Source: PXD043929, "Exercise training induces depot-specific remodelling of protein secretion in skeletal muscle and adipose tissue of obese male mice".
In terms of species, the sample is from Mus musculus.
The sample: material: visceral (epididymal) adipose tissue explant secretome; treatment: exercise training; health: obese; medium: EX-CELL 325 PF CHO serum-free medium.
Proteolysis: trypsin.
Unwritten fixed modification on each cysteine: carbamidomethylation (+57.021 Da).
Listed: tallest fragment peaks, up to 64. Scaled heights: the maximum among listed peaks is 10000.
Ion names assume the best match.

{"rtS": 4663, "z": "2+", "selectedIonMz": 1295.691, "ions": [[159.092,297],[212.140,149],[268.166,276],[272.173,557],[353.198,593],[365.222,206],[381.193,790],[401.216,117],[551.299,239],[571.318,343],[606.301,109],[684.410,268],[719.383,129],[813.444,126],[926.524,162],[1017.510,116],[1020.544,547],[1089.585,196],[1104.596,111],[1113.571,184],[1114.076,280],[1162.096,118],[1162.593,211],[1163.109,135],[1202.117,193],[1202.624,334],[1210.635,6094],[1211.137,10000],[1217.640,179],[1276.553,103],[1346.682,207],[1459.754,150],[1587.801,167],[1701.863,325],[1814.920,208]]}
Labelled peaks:
* 272.173 = y2 +PR
* 401.216 = y3 +E
* 571.318 = y5 +GL
* 684.410 = y6 +I
* 813.444 = y7 +E
* 926.524 = y8 +L
* 1089.585 = y9 +Y
* 1217.640 = y10 +Q
* 1346.682 = y11 +E
* 1459.754 = y12 +L
* 1701.863 = y14 +NQ
* 1020.544 = y17++ +PQL
* 1113.571 = y18++ +W
* 1162.096 = y19++ +P
* 1210.635 = y20++ +P
* 268.166 = b3 +GLP
* 365.222 = b4 +P
* 551.299 = b5 +W
* 1104.596 = y18-H2O++
* 1202.117 = y20-NH3++
* 381.193 = internal PPW
* 606.301 = internal PPWPQ
* 719.383 = internal PPWPQL
* 159.092 = imm(W)
* 1114.076 = y18++ isotope
* 1162.593 = y19++ isotope
* 1202.624 = y20-NH3++ isotope
* 1211.137 = y20++ isotope
Possible peptides:
1. GLPPWPQLNQLEQYLEIGLEPR | 99%
Mods: none
Calculated mass: 2589.3591 Da
Bonds covered: 15 of 21
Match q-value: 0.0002
From protein: Carboxylesterase 3A (Ces3a, Q63880)
Species: Mus musculus